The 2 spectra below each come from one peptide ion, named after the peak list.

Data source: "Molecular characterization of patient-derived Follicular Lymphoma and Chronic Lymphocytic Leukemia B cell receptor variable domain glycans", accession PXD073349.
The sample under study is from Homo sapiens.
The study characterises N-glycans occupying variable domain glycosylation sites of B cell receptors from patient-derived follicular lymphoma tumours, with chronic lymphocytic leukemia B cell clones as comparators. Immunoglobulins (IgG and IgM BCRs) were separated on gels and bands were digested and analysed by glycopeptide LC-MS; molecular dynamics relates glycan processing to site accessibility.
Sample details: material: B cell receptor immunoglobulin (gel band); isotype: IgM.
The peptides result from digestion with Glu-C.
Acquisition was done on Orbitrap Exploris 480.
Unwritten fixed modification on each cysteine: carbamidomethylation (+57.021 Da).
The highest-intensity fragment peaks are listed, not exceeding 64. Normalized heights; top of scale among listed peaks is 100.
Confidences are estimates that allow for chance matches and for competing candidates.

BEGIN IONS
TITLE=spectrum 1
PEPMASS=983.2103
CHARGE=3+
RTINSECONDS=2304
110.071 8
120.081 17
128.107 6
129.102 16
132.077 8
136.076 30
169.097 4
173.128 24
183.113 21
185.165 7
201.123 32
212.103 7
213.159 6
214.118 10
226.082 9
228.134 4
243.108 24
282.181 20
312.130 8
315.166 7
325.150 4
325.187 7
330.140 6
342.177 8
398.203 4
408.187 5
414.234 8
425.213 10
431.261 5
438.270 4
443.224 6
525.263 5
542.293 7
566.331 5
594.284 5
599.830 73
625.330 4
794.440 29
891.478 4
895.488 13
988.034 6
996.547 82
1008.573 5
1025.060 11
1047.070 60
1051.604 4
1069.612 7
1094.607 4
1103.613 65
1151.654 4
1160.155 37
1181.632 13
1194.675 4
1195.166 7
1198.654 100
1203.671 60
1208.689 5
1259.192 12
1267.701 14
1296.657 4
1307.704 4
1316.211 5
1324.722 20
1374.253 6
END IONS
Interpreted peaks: a2 (173.128); b2-H2O (183.113); b2 (201.123); internal-VN (214.118); internal-LN (228.134); internal-NQ (243.108); b3-H2O (282.181); internal-NQS-H2O (312.130); internal-TVN (315.166); internal-PLN (325.187); internal-NQS (330.140); internal-VNQ (342.177); b4 (414.234); internal-PLNL (438.270); internal-TVNQ (443.224); b5-NH3 (525.263); b5 (542.293); internal-PLNLQ (566.331); y10++ (599.830); y15++ (891.478); y17-NH3++ (988.034); y17++ (996.547); y18++ (1047.070); y19-H2O++ (1094.607); y19++ (1103.613); y20++ (1160.155); y10-NH3 (1181.632); y21-H2O++ (1194.675); y21-NH3++ (1195.166); y10 (1198.654); y21++ (1203.671); y22-NH3++ (1259.192); y22++ (1267.701); y11-NH3 (1296.657); y23-NH3++ (1316.211); y23++ (1324.722); y24++ (1374.253)
What it could be:
1. VTVNQSLLTPLNLQIDPTIQRVRAEE, 0.90
Monoisotopic mass: 2946.6138 Da | From protein: Keratin, type II cytoskeletal 6A (KRT6A, P02538)

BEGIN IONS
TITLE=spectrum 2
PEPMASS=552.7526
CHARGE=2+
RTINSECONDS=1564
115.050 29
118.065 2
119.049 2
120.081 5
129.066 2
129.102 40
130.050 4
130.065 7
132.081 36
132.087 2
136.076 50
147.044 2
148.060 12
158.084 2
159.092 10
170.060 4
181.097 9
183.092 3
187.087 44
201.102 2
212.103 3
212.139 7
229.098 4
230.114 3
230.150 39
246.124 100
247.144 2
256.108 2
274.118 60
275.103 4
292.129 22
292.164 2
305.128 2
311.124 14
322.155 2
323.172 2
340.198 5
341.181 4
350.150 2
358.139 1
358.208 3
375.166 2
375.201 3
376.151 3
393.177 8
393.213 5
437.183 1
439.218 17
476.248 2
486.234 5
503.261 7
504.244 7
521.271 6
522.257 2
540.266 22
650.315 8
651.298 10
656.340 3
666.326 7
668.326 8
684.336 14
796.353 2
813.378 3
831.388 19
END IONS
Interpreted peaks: y1-H2O (130.050); Y immonium (136.076); y1 (148.060); W immonium (159.092); internal-QT-H2O (212.103); internal-TK-H2O (212.139); internal-QT (230.114); internal-TK (230.150); a2 (246.124); b2-H2O (256.108); b2 (274.118); internal-YQ (292.129); internal-KY (292.164); y2 (311.124); internal-WY-CO (322.155); internal-QTK-H2O (340.198); internal-WY (350.150); internal-QTK (358.208); internal-YQT-H2O (375.166); internal-TKY-H2O (375.201); internal-YQT (393.177); internal-TKY (393.213); b3 (437.183); y3 (439.218); internal-YQTK (521.271); y4-H2O (522.257); y4 (540.266); y5-H2O (650.315); y5-NH3 (651.298); y5 (668.326); y6-H2O (813.378); y6 (831.388)
What it could be:
1. SWYQTKYE, 0.99
Monoisotopic mass: 1103.4924 Da